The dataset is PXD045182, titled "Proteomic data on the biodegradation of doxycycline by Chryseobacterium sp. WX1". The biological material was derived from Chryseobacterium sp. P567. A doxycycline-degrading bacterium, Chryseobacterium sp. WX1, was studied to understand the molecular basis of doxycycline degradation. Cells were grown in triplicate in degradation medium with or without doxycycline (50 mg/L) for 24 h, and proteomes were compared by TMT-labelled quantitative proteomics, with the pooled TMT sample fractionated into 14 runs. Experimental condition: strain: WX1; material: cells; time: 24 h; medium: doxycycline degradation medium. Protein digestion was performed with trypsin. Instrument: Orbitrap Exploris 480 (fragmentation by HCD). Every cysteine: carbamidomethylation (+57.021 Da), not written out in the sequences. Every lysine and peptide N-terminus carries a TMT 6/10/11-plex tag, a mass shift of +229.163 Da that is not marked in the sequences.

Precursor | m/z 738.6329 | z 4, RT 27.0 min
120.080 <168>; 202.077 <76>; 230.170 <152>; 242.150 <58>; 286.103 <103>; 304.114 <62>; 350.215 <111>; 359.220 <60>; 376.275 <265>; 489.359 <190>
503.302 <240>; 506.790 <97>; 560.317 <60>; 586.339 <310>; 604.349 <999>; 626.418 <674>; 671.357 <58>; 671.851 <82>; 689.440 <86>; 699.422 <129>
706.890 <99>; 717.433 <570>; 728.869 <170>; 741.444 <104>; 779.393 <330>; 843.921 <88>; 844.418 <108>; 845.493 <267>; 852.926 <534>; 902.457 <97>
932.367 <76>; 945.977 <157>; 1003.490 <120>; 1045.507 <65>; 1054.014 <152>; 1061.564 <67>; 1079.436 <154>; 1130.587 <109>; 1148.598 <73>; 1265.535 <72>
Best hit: TTATIQTDSVFTNNTDRDN[+0.9840]HLK
Conf.: 0.98
Theoretical neutral mass: 2950.5038 Da | Intensity explained: 90% | Order taken from the database: T1-A3, N14-D16, R17-D18
What each peak is: imm(F) at 120.08 | tag ion at 230.17 | internal-IQ at 242.15 | internal-TDS-H2O at 286.10 | internal-TDS at 304.11 | y1 at 376.28 | y2 at 489.36 | b3 at 503.30 | y6^2+ at 506.79 | b4-H2O at 586.34 | b4 at 604.35 | y3 at 626.42 | y9^2+ at 671.85 | a5 at 689.44 | b5-H2O at 699.42 | b5 at 717.43 | y10^2+ at 728.87 | y4 at 741.44 | y11^2+ at 779.39 | y12-H2O^2+ at 843.92 | y12-NH3^2+ at 844.42 | b6 at 845.49 | y12^2+ at 852.93 | y13^2+ at 902.46 | y14^2+ at 945.98 | y15^2+ at 1003.49 | y16-NH3^2+ at 1045.51 | y16^2+ at 1054.01 | b8 at 1061.56 | b9-H2O at 1130.59 | b9 at 1148.60